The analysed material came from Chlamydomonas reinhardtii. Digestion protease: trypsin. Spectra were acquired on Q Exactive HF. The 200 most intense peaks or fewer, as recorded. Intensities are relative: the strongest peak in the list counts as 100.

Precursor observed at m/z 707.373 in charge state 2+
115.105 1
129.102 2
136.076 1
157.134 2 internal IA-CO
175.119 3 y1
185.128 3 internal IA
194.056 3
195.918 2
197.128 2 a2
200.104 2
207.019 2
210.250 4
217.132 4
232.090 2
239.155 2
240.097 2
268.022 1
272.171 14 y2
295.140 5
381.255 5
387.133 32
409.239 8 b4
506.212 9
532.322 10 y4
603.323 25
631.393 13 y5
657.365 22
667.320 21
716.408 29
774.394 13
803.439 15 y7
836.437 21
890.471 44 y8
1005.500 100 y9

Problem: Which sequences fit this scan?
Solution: [Gln->pyro-Glu]-QIAIDSGDVFIPR (0.99)

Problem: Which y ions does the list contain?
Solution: y1, y2, y4, y5, y7, y8 and y9.

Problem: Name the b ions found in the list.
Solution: b4.

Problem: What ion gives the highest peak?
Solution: The ion observed at m/z 1005.500 is y9. It represents the last 9 residues (DSGDVFIPR), charge 1+.